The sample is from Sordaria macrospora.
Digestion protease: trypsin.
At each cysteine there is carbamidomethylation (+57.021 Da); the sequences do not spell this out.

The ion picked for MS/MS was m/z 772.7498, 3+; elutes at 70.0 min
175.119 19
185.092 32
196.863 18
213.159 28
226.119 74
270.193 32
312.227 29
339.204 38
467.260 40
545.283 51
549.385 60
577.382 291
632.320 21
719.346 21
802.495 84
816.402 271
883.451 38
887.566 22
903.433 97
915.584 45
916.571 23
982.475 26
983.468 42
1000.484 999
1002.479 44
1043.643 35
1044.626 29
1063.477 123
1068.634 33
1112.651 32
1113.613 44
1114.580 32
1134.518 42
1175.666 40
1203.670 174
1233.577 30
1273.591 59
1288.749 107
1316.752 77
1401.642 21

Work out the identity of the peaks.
{"1000.484": "y(9)+", "577.382": "b(5)+", "816.402": "y(7)+", "1203.670": "b(10)+", "1288.749": "a(11)+", "903.433": "y(8)+", "802.495": "b(7)+", "1316.752": "b(11)+", "226.119": "int. PQ", "549.385": "a(5)+", "1273.591": "y(11)+", "545.283": "y(4)+", "915.584": "b(8)+", "983.468": "y(9)-NH3+", "1175.666": "a(10)+", "467.260": "int. PQLQ", "339.204": "int. IPQ", "1043.643": "b(9)+", "270.193": "b(2)+", "185.092": "int. PS", "982.475": "y(9)-H2O+", "632.320": "y(5)+", "1401.642": "y(12)+", "719.346": "y(6)+", "175.119": "y(1)+"}

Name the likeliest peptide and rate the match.
RLPPIPQLQCLPSPSSPLCR
Est. probability: 99%

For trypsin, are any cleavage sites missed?
1: after R1.

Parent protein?
Store-operated calcium entry-associated regulatory factor (SMACR_02010, A0A8S8ZUH7), residues 66 to 85.

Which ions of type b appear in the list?
b2, b5, b7, b8, b9, b10 and b11.

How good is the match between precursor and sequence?
m/z (calc) = 772.7487; error = +1.4 ppm.